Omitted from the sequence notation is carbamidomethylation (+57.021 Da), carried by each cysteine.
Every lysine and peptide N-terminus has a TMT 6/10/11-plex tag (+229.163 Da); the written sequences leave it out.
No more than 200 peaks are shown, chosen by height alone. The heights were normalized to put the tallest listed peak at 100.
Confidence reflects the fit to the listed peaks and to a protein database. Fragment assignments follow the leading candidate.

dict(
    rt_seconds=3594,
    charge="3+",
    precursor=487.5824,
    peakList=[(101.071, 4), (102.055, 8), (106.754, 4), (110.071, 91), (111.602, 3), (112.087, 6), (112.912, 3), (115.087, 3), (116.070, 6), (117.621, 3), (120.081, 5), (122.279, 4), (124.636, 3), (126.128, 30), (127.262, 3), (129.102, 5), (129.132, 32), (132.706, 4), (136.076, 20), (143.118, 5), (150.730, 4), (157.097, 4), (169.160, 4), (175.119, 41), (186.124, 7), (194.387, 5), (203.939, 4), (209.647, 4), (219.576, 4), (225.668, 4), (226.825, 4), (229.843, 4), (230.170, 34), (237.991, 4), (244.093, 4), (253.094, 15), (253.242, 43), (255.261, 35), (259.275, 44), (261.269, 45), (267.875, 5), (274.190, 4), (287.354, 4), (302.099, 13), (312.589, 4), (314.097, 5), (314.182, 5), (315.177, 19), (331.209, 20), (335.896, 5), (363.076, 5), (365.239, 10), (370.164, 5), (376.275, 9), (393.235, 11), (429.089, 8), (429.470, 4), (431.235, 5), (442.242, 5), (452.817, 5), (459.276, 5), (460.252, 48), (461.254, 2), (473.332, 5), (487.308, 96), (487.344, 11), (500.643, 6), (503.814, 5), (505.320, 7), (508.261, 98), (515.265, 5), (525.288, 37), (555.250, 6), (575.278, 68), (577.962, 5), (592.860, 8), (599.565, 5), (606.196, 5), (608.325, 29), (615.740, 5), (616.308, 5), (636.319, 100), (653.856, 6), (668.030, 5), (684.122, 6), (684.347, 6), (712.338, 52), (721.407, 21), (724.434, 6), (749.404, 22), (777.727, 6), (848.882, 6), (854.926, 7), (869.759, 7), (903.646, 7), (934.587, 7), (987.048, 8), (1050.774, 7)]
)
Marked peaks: 175.119 [y1 +R] | 274.190 [y2 +V] | 331.209 [y3 +G] | 460.252 [y4 +E] | 575.278 [y5 +D] | 712.338 [y6 +H] | 393.235 [b1 +Y] | 508.261 [b2 +D] | 636.319 [b3 +Q] | 749.404 [b4 +I] | 314.182 [y3-NH3] | 442.242 [y4-H2O] | 365.239 [a1] | 608.325 [a3] | 721.407 [a4] | 129.102 [int. GV-CO] | 157.097 [int. GV] | 244.093 [int. DQ] | 253.094 [int. HD] | 302.099 [int. DEG] | 101.071 [Imm-Q] | 102.055 [Imm-E] | 110.071 [Imm-H] | 112.087 [Imm-R-NH3] | 136.076 [Imm-Y] | 230.170 [cleaved tag] | 126.128 [reporter ion] | 129.132 [reporter ion] | 461.254 [y4 M+1]
Likeliest peptide: YDQIHDEGVR - high
Elemental formula: C60[13C]4H98N17[15N]O21; Precursor error: -0.3 ppm; Matched intensity: 55%; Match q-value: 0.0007; Precursor neutral mass: 1459.725 Da; Residues the ladder does not order: none

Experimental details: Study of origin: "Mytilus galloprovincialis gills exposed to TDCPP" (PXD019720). Sample species: Mytilus galloprovincialis. Experimental condition: run type: fraction series; material: gills; mixed conditions: control, solvent control (acetone) and TDCPP 10 µg/L at 7 and 28 days; extract: high pH reversed-phase peptide fraction; fraction: fraction 1. The digest was prepared with trypsin. The instrument was LTQ Orbitrap Elite.